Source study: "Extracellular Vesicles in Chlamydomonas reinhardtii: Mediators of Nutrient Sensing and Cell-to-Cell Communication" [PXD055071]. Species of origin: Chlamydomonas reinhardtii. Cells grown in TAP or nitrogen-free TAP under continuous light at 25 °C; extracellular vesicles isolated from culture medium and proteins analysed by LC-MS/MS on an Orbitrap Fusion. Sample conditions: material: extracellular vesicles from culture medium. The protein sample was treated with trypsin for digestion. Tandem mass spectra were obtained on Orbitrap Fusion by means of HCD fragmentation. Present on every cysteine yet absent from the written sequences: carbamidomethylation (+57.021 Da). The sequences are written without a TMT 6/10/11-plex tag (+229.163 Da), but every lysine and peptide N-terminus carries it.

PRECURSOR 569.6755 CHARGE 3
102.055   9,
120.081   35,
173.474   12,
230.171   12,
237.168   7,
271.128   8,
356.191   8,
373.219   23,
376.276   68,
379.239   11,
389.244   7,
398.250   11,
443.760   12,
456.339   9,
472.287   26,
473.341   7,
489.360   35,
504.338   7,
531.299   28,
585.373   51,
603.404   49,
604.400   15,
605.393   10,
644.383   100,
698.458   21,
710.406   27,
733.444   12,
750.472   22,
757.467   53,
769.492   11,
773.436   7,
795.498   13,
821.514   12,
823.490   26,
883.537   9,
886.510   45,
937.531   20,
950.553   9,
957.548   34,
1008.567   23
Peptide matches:
1) ETALIEAFNLK: near certain
PTMs: only the fixed ones
Monoisotopic mass: 1706.0020 Da
Mass error: +1.6 ppm
Intensity explained: 58%
Backbone bonds with an ion: 8 of 10
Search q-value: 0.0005
Protein: Uncharacterized protein (CHLRE_07g342200v5, A8ITN7)
Taxon: Chlamydomonas reinhardtii
Neutral mass: 1706.005 Da
Order taken from the database: E1-A3
Fragment matches:
102.055   9 = imm(E),
120.081   35 = imm(F),
173.474   12 = unassigned,
230.171   12 = intact tag,
237.168   7 = unassigned,
271.128   8 = unassigned,
356.191   8 = unassigned,
373.219   23 = unassigned,
376.276   68 = y1,
379.239   11 = unassigned,
389.244   7 = unassigned,
398.250   11 = unassigned,
443.760   12 = unassigned,
456.339   9 = unassigned,
472.287   26 = unassigned,
473.341   7 = unassigned,
489.360   35 = y2,
504.338   7 = unassigned,
531.299   28 = b3,
585.373   51 = unassigned,
603.404   49 = y3,
604.400   15 = unassigned,
605.393   10 = unassigned,
644.383   100 = b4,
698.458   21 = unassigned,
710.406   27 = unassigned,
733.444   12 = y4-17,
750.472   22 = y4,
757.467   53 = b5,
769.492   11 = unassigned,
773.436   7 = unassigned,
795.498   13 = unassigned,
821.514   12 = y5,
823.490   26 = unassigned,
883.537   9 = unassigned,
886.510   45 = b6,
937.531   20 = unassigned,
950.553   9 = y6,
957.548   34 = b7,
1008.567   23 = unassigned